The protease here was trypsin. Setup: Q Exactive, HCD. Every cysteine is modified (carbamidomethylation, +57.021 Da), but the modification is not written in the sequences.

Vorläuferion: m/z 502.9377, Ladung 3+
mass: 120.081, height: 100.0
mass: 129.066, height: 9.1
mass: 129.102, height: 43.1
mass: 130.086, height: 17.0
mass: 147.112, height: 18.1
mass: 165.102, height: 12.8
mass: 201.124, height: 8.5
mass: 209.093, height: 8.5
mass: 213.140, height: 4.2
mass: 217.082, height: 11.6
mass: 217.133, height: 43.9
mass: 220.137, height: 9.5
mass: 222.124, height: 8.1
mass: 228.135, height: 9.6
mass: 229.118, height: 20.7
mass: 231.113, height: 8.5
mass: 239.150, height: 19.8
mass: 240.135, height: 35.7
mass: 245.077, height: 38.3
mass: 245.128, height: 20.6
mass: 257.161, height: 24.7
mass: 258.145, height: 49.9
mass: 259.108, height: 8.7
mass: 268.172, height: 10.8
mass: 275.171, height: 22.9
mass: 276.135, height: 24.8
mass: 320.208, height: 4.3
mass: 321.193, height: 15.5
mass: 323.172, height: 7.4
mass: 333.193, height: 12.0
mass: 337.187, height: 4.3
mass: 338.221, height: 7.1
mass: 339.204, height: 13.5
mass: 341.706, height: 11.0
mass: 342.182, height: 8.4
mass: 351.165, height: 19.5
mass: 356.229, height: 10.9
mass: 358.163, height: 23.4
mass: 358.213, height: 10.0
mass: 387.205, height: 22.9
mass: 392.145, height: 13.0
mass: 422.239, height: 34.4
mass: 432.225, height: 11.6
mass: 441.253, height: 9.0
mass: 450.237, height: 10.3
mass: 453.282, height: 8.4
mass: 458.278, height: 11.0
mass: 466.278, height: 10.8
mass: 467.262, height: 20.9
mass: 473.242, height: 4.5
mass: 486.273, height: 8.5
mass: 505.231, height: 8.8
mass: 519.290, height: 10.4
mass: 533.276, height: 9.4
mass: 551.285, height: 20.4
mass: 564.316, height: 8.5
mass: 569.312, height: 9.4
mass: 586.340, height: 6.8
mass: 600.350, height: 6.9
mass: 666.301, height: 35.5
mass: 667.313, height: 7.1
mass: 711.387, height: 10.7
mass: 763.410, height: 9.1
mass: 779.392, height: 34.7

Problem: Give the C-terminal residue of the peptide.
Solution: Lysine [K].

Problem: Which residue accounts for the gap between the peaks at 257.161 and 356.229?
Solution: The spacing comes out at 99.068. That corresponds to valine (V), residue mass 99.068.

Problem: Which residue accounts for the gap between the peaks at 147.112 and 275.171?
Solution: Delta = 128.059; match: glutamine (Q) (residue mass 128.059).

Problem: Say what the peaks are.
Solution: 120.081: b2-H2O++; 129.102: y1-H2O+; 130.086: y1-NH3+; 147.112: y1+; 201.124: internal-LD-CO; 217.082: internal-DE-CO; 217.133: internal-PF-CO; 228.135: internal-VQ; 229.118: internal-LD; 239.150: b2-H2O+; 240.135: b2-NH3+; 245.077: internal-DE; 245.128: internal-PF; 257.161: b2+; 258.145: y2-NH3+; 275.171: y2+; 276.135: internal-FQ; 338.221: b3-H2O+; 339.204: b3-NH3+; 356.229: b3+; 358.163: internal-LDE; 358.213: internal-PFL; 392.145: internal-DEF; 422.239: y3+; 453.282: internal-KVQP; 466.278: b4-H2O+; 467.262: b4-NH3+; 473.242: internal-PFLD; 486.273: internal-QPFL; 505.231: internal-FLDE; 533.276: y4-H2O+; 551.285: y4+; 564.316: b5-NH3+; 711.387: b6-NH3+; 779.392: y6+

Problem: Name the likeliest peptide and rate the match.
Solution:
1. QKVQPFLDEFQK	99%

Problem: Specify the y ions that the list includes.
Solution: y1, y2, y3, y4 and y6.